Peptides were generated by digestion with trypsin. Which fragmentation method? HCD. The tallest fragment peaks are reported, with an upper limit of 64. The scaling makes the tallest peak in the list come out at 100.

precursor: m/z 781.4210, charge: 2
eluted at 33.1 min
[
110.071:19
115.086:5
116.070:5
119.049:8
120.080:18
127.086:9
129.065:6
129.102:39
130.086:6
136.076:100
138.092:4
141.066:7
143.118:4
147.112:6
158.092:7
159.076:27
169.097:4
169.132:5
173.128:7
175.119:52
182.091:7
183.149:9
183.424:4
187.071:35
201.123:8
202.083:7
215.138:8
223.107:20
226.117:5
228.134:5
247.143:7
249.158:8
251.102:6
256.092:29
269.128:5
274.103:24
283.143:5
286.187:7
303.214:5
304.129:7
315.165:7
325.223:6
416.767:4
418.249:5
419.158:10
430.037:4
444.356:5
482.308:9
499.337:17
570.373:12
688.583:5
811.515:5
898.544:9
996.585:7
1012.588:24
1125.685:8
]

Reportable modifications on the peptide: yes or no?
The answer is no.

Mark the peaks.
175.119: y1 +R, 303.214: y2 +K, 499.337: y4 +PV, 570.373: y5 +A, 811.515: y7 +LQ, 898.544: y8 +S, 1012.588: y9 +N, 1125.685: y10 +L, 187.071: b2 +DA, 274.103: b3 +S, 158.092: y1-NH3, 286.187: y2-NH3, 482.308: y4-NH3, 256.092: b3-H2O, 419.158: b4-H2O, 159.076: a2, 169.097: internal-AP, 173.128: internal-SL-CO, 201.123: internal-SL, 202.083: internal-NS, 223.107: internal-SY-CO, 228.134: internal-LN, 251.102: internal-SY, 315.165: internal-LNS, 325.223: internal-PVK, 136.076: imm Y

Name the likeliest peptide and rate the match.
DASYLNSLQAPVKR (confidence 99%)

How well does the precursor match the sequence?
Theoretical m/z = 781.4203, thus error = +0.9 ppm.

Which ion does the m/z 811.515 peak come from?
m/z 811.515 is labelled y7, which refers to the last 7 residues (LQAPVKR), charge 1+.

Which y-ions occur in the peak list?
y1, y2, y4, y5, y7, y8, y9 and y10.

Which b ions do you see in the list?
b2 and b3.